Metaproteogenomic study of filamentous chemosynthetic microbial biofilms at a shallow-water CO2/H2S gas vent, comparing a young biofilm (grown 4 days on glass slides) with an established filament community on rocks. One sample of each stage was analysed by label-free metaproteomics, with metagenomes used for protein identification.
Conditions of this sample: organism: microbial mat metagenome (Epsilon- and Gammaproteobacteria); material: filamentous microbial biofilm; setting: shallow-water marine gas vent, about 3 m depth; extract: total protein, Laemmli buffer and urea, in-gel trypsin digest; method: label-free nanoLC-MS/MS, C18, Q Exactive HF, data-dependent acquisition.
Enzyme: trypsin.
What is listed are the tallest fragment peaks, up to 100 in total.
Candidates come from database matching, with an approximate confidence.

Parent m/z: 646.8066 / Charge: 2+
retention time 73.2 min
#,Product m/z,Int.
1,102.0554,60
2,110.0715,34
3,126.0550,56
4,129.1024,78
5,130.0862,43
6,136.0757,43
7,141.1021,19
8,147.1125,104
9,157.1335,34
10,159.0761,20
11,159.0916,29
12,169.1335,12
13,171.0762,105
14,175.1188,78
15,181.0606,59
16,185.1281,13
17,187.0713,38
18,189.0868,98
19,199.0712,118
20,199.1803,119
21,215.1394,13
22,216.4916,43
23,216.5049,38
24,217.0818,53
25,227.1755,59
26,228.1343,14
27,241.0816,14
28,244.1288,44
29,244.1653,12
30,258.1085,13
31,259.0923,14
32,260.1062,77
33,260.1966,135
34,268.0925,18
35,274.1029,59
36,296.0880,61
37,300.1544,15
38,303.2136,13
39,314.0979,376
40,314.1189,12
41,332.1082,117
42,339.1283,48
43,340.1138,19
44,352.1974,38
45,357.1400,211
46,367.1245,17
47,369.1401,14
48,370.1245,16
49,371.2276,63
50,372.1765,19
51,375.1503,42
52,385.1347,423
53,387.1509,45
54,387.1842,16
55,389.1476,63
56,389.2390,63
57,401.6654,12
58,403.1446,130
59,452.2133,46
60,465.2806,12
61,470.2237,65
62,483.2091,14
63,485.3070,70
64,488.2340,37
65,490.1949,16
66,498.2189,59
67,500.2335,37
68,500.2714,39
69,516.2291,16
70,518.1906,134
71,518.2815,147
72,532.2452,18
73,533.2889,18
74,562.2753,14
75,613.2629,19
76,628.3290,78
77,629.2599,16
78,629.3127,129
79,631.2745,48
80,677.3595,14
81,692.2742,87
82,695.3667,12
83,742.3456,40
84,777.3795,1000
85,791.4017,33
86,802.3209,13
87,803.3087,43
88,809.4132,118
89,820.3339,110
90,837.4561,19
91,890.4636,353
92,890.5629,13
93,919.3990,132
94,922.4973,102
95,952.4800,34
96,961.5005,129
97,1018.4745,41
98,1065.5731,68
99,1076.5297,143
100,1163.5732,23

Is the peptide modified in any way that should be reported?
The answer is no.

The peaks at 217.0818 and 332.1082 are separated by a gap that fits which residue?
It works out to 115.0264, which fits aspartate (D) (residue mass 115.0269).

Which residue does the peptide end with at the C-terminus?
Lysine [K].

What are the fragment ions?
102.0554 -> a1, 129.1024 -> y1-H2O, 130.0862 -> y1-NH3, 147.1125 -> y1, 157.1335 -> int AI-CO, 159.0761 -> int DA-CO, 185.1281 -> int AI, 187.0713 -> int DA, 189.0868 -> a2, 199.0712 -> b2-H2O, 217.0818 -> b2, 241.0816 -> int EE-H2O, 258.1085 -> int QE, 259.0923 -> int EE, 260.1062 -> int MQ, 260.1966 -> y2, 274.1029 -> int SDA, 300.1544 -> int DAI, 314.0979 -> b3-H2O, 332.1082 -> b3, 369.1401 -> int QEE-H2O, 371.2276 -> y3-H2O, 372.1765 -> int EEL, 375.1503 -> a4, 385.1347 -> b4-H2O, 387.1509 -> int QEE, 387.1842 -> int SDAI, 389.1476 -> int MQE, 389.2390 -> y3, 403.1446 -> b4, 488.2340 -> a5, 498.2189 -> b5-H2O, 500.2335 -> int QEEL, 500.2714 -> y4-H2O, 516.2291 -> b5, 518.1906 -> int MQEE, 518.2815 -> y4, 628.3290 -> y5-H2O, 629.2599 -> b6-H2O, 629.3127 -> y5-NH3, 777.3795 -> y6, 890.4636 -> y7, 961.5005 -> y8, 1076.5297 -> y9

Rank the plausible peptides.
ESDAIMQEELK (confidence 99%)
Likely also present: LTHIETNIVVQC(cam)QNDR (3+, m/z 647.33): 175.1188 -> y1, 215.1394 -> b2, 352.1974 -> b3, 465.2806 -> b4, 532.2452 -> y4, 692.2742 -> y5, 695.3667 -> b6, 809.4132 -> b7, 820.3339 -> y6, 919.3990 -> y7, 922.4973 -> b8, 1018.4745 -> y8